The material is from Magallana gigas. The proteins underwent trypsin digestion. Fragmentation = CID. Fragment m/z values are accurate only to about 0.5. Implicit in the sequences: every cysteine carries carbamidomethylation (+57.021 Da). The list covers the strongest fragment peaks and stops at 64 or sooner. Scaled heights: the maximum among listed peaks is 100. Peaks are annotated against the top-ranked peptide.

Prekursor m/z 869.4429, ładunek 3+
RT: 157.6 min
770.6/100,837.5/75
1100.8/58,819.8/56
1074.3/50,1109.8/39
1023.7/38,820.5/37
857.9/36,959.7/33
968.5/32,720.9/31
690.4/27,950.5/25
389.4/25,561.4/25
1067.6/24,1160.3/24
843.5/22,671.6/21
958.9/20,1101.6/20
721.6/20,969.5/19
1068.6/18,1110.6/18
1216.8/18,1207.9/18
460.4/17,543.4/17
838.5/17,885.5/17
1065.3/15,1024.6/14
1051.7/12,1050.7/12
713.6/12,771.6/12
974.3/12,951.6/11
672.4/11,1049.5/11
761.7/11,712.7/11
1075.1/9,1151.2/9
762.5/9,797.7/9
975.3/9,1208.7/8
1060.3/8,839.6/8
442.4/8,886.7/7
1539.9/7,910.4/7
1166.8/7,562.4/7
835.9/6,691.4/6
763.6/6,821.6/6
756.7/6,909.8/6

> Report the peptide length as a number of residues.
Its length is 24 residues.

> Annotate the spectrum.
ion	m/z
y3	389.4
y4	460.4
y5	561.4
y6	690.4
y7	837.5
y8	968.5
y9	1067.6
y10	1166.8
y14++	797.7
b14++	720.9
b15	1539.9
b15++	770.6
b16++	819.8
b17++	885.5
b18++	958.9
b19++	1023.7
b20++	1074.3
b21++	1109.8
b22++	1160.3
b23++	1216.8
y4-H2O	442.4
y5-H2O	543.4
y9-H2O	1049.5
b15-H2O++	761.7
b20-H2O++	1065.3
b21-H2O++	1100.8
b22-H2O++	1151.2
y5 isotope	562.4
y6 isotope	691.4
y7 isotope	838.5
y8 isotope	969.5

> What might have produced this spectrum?
VDANADDQIAKDLAVVMFETATLR, probability 99%